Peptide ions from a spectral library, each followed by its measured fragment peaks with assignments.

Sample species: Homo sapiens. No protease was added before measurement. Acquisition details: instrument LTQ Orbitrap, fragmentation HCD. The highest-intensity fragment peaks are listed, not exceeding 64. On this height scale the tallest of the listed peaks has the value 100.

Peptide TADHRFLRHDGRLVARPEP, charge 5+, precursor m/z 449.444
355.800=100.00 373.811=86.62 489.774=79.74 490.024=78.32 497.792=51.46[y9²⁺] 336.802=41.67 467.745=36.60 363.023=28.78 536.290=24.16 536.541=23.46
481.756=21.81 145.097=21.66[a2] 129.102=21.15 485.518=19.71 485.765=18.63 110.071=17.19[H immonium] 116.070=16.66[y1] 353.804=16.50 335.806=16.43 361.025=15.72
372.815=13.28 318.791=12.90 555.307=12.09[y10²⁺] 569.304=11.72[y5] 532.036=10.92 405.745=10.73 518.782=10.44 136.075=9.76 623.835=9.46[y11²⁺] 518.531=9.33
354.803=9.28 467.833=8.99 532.285=8.42 227.102=8.36[y2-H2O] 533.301=7.88 574.788=7.70 668.370=7.65[y6] 173.092=7.31[b2] 127.086=7.11 338.802=7.03
465.510=7.01 120.080=6.94[F immonium] 466.828=6.85 461.258=6.81 531.787=6.79 334.807=6.78 337.790=6.75 370.807=6.70 308.806=6.67 781.456=6.16[y7]
608.667=6.16 465.761=6.11 595.658=6.04 354.956=6.04 514.276=5.91 514.526=5.87 439.746=5.78 599.336=5.58 377.750=5.30 461.008=5.29
355.714=5.08 454.009=5.05 336.096=5.00 554.977=5.00[y14³⁺]
Match confidence: 99%

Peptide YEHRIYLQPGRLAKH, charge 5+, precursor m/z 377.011
156.076=100.00[y1] 136.075=90.43[Y immonium] 110.071=57.71[H immonium] 417.716=27.88 586.273=25.51[b4] 623.405=24.23 336.184=21.90 265.961=18.91 293.639=18.16[b4²⁺] 389.737=16.46[y7²⁺]
734.430=15.80 231.123=15.67 699.357=15.34[b5] 431.713=14.75[b6²⁺] 265.118=14.39[a2] 129.102=14.05 264.963=13.81 350.181=13.38[b5²⁺] 366.813=11.44 332.807=11.24
512.330=10.96 542.319=10.75 384.824=10.55 311.181=9.20[PGR internal] 862.420=8.96[b6] 671.362=8.68[a5] 405.187=8.01 526.346=7.71 271.663=7.67 294.155=6.96
119.049=6.43 197.103=6.28 336.802=6.15 422.214=5.76 570.314=5.68[HRIY internal] 293.112=5.23[b2] 423.210=4.99[EHR internal] 518.274=4.93 834.425=4.92[a6] 341.210=4.63[y6²⁺]
327.179=4.61 700.425=4.53 407.240=4.34 282.883=4.22 277.140=4.19 278.813=4.19 353.805=4.18 308.807=4.10 371.726=4.00 578.340=3.97
445.253=3.96[y8-NH3²⁺] 495.303=3.95[PGRLA internal] 641.409=3.92 294.828=3.85 474.258=3.73 294.168=3.67[HR internal] 467.308=3.64 349.822=3.56 260.160=3.55[y7³⁺] 350.817=3.45
112.087=3.39[R-NH3 immonium] 379.252=3.38 318.858=3.31 310.186=3.30
Match confidence: 99%

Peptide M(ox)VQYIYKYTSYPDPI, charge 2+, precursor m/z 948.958
229.154=100.00[y2] 375.168=22.40[b3] 219.115=17.32[a2] 538.231=12.87[b4] 441.233=11.52[y4] 213.086=9.62[PD internal] 136.075=9.08[Y immonium] 247.110=8.98[b2] 311.170=7.23[b3-CH4SO] 651.314=6.82[b5]
344.180=6.37[y3] 474.233=5.77[b4-CH4SO] 806.369=5.05 643.307=5.02 155.117=4.73 129.102=4.25 510.236=3.86[a4] 292.128=3.70[QY internal] 292.164=3.64[YK internal] 405.211=3.56[QYI internal]
604.296=3.31[y5] 419.191=3.23 264.134=3.19[QY-CO internal] 625.296=3.10 623.320=3.03[a5] 183.148=2.88 814.376=2.79[b6] 855.384=2.75 185.091=2.67[PD-CO internal] 587.316=2.42[b5-CH4SO]
1018.448=2.41 334.138=2.39 376.148=2.37[YPD internal] 1105.533=2.33[b8] 919.452=2.32 1041.538=2.16[b8-CH4SO] 788.354=1.85 497.201=1.84 1083.529=1.80[y9] 310.138=1.76[PDP internal]
277.153=1.72[YI internal] 388.185=1.61 1246.598=1.57[y10] 750.380=1.50[b6-CH4SO] 532.275=1.50 391.196=1.49[VQY internal] 223.107=1.44 357.157=1.39[b3-H2O] 671.299=1.39 138.054=1.38
247.142=1.38 901.444=1.35 615.313=1.34 1023.527=1.31 228.133=1.31[VQ internal] 401.180=1.30 1082.512=1.28 731.375=1.27 515.212=1.24[YTSY internal] 507.221=1.21
1294.607=1.18 283.139=1.18 568.317=1.18 455.227=1.16[YKY internal]
Match confidence: 99%

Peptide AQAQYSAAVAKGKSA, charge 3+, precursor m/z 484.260
426.818=100.00 200.102=99.95[b2] 390.863=81.74 520.808=77.78 444.822=60.40 183.076=60.35[b2-NH3] 425.824=57.18 561.334=38.13[y6] 129.102=35.69 407.786=35.18
519.812=33.57 439.071=32.45 336.801=30.32 424.816=26.81 731.440=25.39[y8] 889.508=24.96[y10] 405.787=23.91 501.785=23.84 490.297=22.16[y5] 136.075=20.91[Y immonium]
408.875=20.78 407.815=20.74 408.812=20.70 660.402=20.39[y7] 166.049=19.25 1052.570=18.92[y11] 311.134=18.48 367.032=16.91 802.476=16.03[y9] 405.818=15.39
331.840=15.14 389.865=14.51 406.815=13.95 526.789=13.32[y11²⁺] 362.202=13.16[y4] 442.826=12.26 200.139=12.14 404.789=12.01 538.817=11.31 445.257=10.91[y10²⁺]
271.139=10.86[b3] 389.809=10.78 406.784=10.73 581.812=10.65[y12-H2O²⁺] 425.790=10.62 186.123=10.41 572.351=10.00 155.081=9.93 385.255=9.84[AKGK internal] 423.828=9.09
466.772=9.05 447.808=9.01 314.218=8.92[KGK internal] 318.791=8.62 713.429=8.59[y8-H2O] 177.086=8.22[y2] 427.788=8.21 502.703=7.90 455.726=7.67 350.836=7.42
304.128=7.27 504.207=7.15 264.133=6.93 381.800=6.92
Match confidence: 99%

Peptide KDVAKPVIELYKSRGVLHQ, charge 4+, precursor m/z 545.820
129.102=100.00 502.055=44.12 110.071=32.68[H immonium] 518.051=27.89 819.967=27.13[y14²⁺] 136.075=26.30[Y immonium] 147.076=24.72[y1] 722.410=20.81[y12²⁺ M+1] 721.907=20.18[y12²⁺] 665.366=17.27[y11²⁺]
500.039=16.45 120.080=15.95 541.811=15.79[parent-NH3⁴⁺ M+1] 130.050=15.44[y1-NH3] 200.139=14.96 187.107=13.98 169.133=13.43 284.134=11.98[y2] 685.061=11.63[y18³⁺ M+1] 197.128=11.54
541.562=10.08[parent-NH3⁴⁺] 542.330=10.02[b5] 600.844=8.93[y10²⁺] 746.940=8.52 684.725=8.20[y18³⁺] 669.734=8.15 414.234=7.78[b4] 227.102=7.47[b2-NH3] 244.128=7.40[b2] 226.118=7.35[b2-H2O]
796.440=7.04[y7] 1087.595=6.98[y9] 767.887=6.92 771.943=6.69[y13²⁺ M+1] 116.070=6.21 592.333=6.21[y10-NH3²⁺] 732.935=6.20 656.360=6.19[y11-H2O²⁺] 201.123=6.13 355.730=5.94
215.138=5.90 243.132=5.69 156.076=5.55 771.442=5.55[y13²⁺] 215.102=5.52 608.779=5.38 689.375=5.37 369.729=5.31[b7²⁺] 343.195=5.13[b3] 648.871=5.11
141.102=5.03 245.112=4.91 251.150=4.58 649.381=4.54 679.060=4.54 811.957=4.48 738.447=4.43[b7] 717.161=4.41 804.471=4.40 336.802=4.30
646.377=4.29[y17³⁺] 527.810=4.20 502.018=4.20 578.333=4.08
Match confidence: 99%